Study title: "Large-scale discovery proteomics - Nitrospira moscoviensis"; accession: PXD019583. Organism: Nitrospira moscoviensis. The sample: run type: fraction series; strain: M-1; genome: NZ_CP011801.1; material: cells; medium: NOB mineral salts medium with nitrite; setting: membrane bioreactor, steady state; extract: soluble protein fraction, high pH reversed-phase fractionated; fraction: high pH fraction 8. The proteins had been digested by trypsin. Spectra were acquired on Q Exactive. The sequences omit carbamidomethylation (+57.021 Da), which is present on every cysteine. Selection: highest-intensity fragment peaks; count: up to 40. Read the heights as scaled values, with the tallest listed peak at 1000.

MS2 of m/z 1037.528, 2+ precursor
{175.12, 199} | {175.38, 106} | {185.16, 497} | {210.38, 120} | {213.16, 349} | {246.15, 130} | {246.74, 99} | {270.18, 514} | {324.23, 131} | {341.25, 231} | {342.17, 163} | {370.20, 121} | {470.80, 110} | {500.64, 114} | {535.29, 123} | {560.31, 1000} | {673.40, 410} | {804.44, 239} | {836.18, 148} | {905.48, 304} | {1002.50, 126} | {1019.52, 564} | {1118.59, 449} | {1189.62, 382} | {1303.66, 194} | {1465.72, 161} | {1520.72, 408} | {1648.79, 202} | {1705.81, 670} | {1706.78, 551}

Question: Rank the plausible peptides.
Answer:
1) VIGVGGAGCNAVNTMIGSGLAR, near certain, 99%

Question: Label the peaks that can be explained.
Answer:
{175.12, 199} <y1> | {175.38, 106} <unassigned> | {185.16, 497} <a2> | {210.38, 120} <unassigned> | {213.16, 349} <b2> | {246.15, 130} <y2> | {246.74, 99} <unassigned> | {270.18, 514} <b3> | {324.23, 131} <unassigned> | {341.25, 231} <unassigned> | {342.17, 163} <unassigned> | {370.20, 121} <unassigned> | {470.80, 110} <unassigned> | {500.64, 114} <unassigned> | {535.29, 123} <unassigned> | {560.31, 1000} <y6> | {673.40, 410} <y7> | {804.44, 239} <y8> | {836.18, 148} <unassigned> | {905.48, 304} <y9> | {1002.50, 126} <y10-NH3> | {1019.52, 564} <y10> | {1118.59, 449} <y11> | {1189.62, 382} <y12> | {1303.66, 194} <unassigned> | {1465.72, 161} <unassigned> | {1520.72, 408} <y15> | {1648.79, 202} <y17> | {1705.81, 670} <y18> | {1706.78, 551} <unassigned>

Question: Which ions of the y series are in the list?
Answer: y1, y2, y6, y7, y8, y9, y10, y11, y12, y15, y17 and y18.

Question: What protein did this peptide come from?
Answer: Cell division protein FtsZ (ftsZ, A0A0K2G883), residues 16 to 37.

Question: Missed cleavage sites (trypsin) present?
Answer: No.